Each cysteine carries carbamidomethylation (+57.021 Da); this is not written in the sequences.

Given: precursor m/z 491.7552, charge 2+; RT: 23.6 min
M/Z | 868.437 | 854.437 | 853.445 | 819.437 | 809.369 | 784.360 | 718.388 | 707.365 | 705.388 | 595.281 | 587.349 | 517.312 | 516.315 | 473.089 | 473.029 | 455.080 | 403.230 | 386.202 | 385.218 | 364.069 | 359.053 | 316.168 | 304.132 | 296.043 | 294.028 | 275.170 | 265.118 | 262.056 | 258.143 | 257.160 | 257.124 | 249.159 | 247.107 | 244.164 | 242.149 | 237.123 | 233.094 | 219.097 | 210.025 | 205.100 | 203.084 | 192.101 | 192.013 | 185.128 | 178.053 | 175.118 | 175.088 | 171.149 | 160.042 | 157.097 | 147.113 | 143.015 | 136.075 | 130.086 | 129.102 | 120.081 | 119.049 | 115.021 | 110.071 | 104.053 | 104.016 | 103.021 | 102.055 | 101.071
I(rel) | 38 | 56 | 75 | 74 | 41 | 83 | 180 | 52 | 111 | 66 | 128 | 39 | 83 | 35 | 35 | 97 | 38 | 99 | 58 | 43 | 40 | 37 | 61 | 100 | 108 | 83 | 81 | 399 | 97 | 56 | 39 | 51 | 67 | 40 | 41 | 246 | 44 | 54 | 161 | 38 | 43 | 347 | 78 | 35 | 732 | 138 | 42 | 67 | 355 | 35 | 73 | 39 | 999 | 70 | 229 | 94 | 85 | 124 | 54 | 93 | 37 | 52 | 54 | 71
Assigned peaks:
y1: 147.11
y2: 275.17
y3: 403.23
y4: 516.32
y5: 587.35
y6: 718.39
y7: 819.44
b2: 265.12
y1-18: 129.10
y1-17: 130.09
y2-18: 257.16
y2-17: 258.14
y3-18: 385.22
y3-17: 386.20
b2-18: 247.11
a2: 237.12
internal-TMA: 304.13
internal-MAL: 316.17
imm Q: 101.07
imm M: 104.05
imm Y: 136.08
Possible peptides:
1) YTMALQQK (99%)
PTMs: none | Elemental formula: C43H71N11O13S | Calculated mass: 981.4954 Da | Precursor mass error: +0.5 ppm | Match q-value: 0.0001 | From protein: Anaphase-promoting complex subunit 7 (ANAPC7, Q9UJX3) | Position in protein: 66-73 | Organism: Homo sapiens | Observed mass: 981.496 Da | Residues the ladder does not order: none

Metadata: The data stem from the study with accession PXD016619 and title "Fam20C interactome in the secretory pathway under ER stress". Taxonomy: Homo sapiens. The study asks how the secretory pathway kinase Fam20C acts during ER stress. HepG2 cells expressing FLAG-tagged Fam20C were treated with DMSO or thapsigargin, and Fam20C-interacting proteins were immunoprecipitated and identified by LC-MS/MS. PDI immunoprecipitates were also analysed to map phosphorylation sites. Experimental condition: strain: HepG2; material: cells; genotype: FLAG-tagged Fam20C overexpression; extract: anti-FLAG immunoprecipitation, in-gel digest. The enzyme used for digestion was trypsin. The peptide ions were fragmented by HCD; the mass spectrometer was Q Exactive.